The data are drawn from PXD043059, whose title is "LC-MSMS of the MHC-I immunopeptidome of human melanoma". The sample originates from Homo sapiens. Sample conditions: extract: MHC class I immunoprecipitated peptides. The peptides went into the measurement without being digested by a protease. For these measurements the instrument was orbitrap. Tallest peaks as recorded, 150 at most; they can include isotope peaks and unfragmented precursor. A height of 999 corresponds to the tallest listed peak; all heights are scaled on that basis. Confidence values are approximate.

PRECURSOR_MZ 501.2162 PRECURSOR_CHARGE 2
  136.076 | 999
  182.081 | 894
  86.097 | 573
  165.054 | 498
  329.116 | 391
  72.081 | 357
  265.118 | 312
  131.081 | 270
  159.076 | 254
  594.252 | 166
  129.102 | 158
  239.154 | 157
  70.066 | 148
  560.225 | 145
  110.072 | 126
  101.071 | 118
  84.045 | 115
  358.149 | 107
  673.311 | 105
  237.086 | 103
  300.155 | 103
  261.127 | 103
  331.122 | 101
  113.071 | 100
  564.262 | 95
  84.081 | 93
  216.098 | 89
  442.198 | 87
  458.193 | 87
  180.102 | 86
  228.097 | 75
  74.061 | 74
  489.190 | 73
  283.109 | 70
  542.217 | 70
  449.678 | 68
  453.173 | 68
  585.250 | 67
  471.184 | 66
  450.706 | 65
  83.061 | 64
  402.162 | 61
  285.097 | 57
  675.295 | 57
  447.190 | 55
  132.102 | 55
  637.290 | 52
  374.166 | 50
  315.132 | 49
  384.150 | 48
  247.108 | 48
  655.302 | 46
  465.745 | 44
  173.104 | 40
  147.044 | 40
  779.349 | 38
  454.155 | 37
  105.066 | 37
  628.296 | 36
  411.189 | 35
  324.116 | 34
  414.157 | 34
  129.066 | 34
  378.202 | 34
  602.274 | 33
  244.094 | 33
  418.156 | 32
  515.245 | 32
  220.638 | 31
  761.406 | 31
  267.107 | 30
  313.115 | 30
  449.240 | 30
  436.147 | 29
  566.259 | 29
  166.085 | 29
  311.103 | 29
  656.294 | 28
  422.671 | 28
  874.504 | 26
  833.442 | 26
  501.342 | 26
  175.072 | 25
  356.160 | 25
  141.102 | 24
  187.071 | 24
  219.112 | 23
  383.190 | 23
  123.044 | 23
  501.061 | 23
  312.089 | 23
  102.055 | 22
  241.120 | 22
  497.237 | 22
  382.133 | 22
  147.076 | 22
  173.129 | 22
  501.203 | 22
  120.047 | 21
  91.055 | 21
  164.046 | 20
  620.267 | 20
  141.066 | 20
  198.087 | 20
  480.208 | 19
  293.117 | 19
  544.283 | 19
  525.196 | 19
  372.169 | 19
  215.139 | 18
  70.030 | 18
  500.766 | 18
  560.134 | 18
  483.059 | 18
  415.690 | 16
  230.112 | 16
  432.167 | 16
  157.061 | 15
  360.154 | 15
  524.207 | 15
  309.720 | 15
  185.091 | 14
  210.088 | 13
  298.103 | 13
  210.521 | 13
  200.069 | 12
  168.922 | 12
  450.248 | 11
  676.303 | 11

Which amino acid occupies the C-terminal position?
Tyrosine [Y].

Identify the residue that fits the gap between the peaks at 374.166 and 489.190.
The observed gap, 115.024, agrees with the residue mass of aspartate (D), 115.027.

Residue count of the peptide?
Residue count: 9.

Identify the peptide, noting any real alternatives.
- ASSQDALM(ox)Y: confident

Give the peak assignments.
182.081 = y1, 329.116 = y2, 442.198 = y3, 159.076 = b2, 374.166 = b4, 489.190 = b5, 560.225 = b6, 673.311 = b7, 265.118 = y2-CH4SO, 311.103 = y2-H2O, 378.202 = y3-CH4SO, 449.240 = y4-CH4SO, 564.262 = y5-CH4SO, 779.349 = y7-CH4SO, 141.066 = b2-H2O, 228.097 = b3-H2O, 356.160 = b4-H2O, 471.184 = b5-H2O, 542.217 = b6-H2O, 655.302 = b7-H2O, 656.294 = b7-NH3, 131.081 = a2, 147.076 = int SS-CO, 157.061 = int SS-H2O, 175.072 = int SS, 187.071 = int DA, 198.087 = int SQ-H2O, 216.098 = int SQ, 261.127 = int LM(ox), 300.155 = int DAL, 313.115 = int SQD-H2O, 331.122 = int SQD, 402.162 = int SQDA, 418.156 = int SSQD, 447.190 = int DALM(ox), 84.045 = Q-NH3 immonium, 86.097 = L/I immonium, 101.071 = Q immonium, 136.076 = Y immonium

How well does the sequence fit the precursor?
The theoretical value, m/z 501.2159, yields a relative error of +0.7 ppm.

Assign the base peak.
m/z 136.076, ion Y immonium, the immonium ion of tyrosine.